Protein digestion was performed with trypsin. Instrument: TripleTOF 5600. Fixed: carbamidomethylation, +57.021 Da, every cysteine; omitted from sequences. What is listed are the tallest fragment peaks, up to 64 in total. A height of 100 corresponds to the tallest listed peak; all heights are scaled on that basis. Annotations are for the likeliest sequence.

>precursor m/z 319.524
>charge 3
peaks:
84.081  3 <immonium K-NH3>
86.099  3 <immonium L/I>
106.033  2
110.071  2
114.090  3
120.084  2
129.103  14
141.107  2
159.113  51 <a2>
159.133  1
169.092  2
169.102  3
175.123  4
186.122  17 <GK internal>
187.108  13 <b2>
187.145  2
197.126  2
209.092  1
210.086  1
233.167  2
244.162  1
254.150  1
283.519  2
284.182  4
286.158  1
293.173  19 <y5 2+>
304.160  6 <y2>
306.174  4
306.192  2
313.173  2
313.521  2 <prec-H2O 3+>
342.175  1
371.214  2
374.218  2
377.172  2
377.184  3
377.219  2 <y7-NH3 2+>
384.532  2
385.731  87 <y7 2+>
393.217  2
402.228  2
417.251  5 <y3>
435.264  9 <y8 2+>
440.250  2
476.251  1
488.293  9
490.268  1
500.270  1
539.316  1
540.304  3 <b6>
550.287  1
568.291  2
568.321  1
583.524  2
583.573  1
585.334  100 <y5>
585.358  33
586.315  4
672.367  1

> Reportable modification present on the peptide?
No, nothing to report.

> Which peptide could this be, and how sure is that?
SVGKPALER 0.98